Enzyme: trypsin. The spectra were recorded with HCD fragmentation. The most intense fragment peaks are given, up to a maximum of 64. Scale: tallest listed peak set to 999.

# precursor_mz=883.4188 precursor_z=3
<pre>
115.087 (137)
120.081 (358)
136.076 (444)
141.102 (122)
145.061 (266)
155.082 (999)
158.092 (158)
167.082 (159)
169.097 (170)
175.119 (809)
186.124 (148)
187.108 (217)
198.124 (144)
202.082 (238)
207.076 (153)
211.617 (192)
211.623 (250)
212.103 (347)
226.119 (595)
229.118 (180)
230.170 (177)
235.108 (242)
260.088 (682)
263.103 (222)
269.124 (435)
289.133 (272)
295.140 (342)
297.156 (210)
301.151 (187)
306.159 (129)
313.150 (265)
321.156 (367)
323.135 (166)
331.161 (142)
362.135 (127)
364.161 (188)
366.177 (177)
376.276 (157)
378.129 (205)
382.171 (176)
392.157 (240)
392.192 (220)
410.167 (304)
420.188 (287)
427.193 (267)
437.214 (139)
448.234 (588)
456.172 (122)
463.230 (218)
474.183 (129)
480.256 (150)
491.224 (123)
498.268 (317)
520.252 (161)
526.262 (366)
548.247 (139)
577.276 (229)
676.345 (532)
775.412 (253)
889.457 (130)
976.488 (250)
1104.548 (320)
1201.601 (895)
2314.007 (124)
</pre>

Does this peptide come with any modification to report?
No, none.

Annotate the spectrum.
mz,ion
175.12,y1 +R
306.16,y2 +M
448.23,y4 +AA
577.28,y5 +E
676.35,y6 +V
775.41,y7 +V
889.46,y8 +N
976.49,y9 +S
1104.55,y11 +GA
1201.60,y12 +P
145.06,b2 +SG
260.09,b3 +D
474.18,b5 +VD
158.09,y1-NH3
289.13,y2-NH3
456.17,b5-H2O
226.12,internal-GPA
269.12,internal-PNG
297.16,internal-GPAA
301.15,internal-SNV
313.15,internal-PGAS
366.18,internal-PNGP
427.19,internal-PGASN
437.21,internal-PNGPA
526.26,internal-PGASNV
120.08,immonium F
136.08,immonium Y

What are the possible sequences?
SGDVDFYPNGPAAGVPGASNVVEAAMR, probability 99%